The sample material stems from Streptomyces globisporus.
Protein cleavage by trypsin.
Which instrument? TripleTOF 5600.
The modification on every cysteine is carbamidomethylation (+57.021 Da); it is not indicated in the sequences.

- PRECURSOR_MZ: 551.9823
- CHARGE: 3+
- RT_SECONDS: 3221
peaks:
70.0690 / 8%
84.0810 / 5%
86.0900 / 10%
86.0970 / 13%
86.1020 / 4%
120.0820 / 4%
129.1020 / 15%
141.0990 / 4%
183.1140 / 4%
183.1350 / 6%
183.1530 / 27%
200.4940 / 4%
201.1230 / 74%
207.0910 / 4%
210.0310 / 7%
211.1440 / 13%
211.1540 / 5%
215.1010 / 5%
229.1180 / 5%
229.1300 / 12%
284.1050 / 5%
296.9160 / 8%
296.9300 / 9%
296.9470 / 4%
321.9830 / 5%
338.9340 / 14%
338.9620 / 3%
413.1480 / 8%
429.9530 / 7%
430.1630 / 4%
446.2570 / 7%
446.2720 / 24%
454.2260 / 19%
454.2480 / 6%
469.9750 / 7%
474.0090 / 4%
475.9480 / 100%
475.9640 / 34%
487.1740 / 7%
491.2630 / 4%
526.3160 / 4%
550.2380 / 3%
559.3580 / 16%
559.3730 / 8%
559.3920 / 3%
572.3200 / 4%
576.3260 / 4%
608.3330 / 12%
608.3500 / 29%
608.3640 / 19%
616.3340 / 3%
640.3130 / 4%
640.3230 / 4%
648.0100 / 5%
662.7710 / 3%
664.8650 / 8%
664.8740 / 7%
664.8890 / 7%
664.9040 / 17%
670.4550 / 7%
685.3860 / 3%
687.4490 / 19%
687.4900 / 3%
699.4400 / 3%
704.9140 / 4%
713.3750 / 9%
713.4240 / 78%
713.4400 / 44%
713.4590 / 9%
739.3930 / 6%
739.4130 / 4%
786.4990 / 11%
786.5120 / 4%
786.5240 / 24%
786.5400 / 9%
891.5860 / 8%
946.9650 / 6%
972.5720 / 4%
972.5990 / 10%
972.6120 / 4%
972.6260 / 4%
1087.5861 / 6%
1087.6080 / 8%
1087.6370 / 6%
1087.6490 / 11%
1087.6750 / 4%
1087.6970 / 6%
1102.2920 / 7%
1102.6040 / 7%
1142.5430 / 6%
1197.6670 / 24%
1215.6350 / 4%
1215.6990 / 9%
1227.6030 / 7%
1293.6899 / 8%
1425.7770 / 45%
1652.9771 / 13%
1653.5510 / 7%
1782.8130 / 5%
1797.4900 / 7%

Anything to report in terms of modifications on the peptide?
No, none.

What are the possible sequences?
DLPIQDWVKLAVTR
Probability correct: 99%

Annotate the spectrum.
m/z 84.0810: imm. K-NH3
m/z 86.0970: imm. L/I
m/z 201.1230: a2
m/z 229.1180: b2
m/z 446.2720: y4
m/z 475.9480: y12 3+
m/z 559.3580: y5
m/z 608.3500: y10 2+
m/z 640.3130: int(PIQDW)
m/z 664.8890: y11 2+
m/z 687.4490: y6
m/z 704.9140: y12-NH3 2+
m/z 713.4240: y12 2+
m/z 786.5240: y7
m/z 972.5990: y8
m/z 1087.6370: y9
m/z 1197.6670: y10-H2O
m/z 1215.6990: y10